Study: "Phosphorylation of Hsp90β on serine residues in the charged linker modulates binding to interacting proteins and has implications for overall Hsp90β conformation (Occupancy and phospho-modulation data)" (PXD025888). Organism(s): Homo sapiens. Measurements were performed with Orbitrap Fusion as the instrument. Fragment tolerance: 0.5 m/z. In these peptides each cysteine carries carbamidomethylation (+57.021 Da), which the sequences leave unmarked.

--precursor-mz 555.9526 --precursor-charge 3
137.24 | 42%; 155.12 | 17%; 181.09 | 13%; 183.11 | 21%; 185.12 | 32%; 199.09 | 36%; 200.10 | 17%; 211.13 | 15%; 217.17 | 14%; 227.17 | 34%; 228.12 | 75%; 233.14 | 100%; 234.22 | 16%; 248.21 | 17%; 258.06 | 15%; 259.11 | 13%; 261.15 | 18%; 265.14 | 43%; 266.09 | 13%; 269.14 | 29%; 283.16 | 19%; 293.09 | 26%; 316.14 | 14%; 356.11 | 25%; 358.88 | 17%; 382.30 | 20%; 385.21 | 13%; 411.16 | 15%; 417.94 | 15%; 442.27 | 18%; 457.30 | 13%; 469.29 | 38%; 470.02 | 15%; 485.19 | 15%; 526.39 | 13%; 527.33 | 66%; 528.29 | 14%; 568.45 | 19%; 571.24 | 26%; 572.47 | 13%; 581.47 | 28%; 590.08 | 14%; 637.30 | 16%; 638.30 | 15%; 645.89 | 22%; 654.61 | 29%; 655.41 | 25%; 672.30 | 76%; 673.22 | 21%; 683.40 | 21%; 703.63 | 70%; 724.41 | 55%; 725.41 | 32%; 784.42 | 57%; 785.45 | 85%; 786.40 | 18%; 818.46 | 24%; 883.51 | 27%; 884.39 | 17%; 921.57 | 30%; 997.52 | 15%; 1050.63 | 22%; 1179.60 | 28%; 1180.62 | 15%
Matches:
  FLPEEEK(+8.01)LTEQER(+10.01) 0.99
Chemical formula: C60[13C]12H114N12[15N]6O26
Monoisotopic mass: 1664.8376 Da
Precursor error: -1.0 ppm
Share of listed intensity explained: 36%
Bonds covered: 9 of 12
Neutral mass: 1664.836 Da
Fragment matches: y1 185.12; y3 442.27; y4 571.24; y5 672.30; y6 785.45; y7 921.57; y8 1050.63; y9 1179.60; y11++ 703.63; b2 261.15; y9-H2O++ 581.47; a2 233.14; b4-H2O or y11+++ 469.29; y5 M+1 673.22; y6 M+1 786.40; y9 M+1 1180.62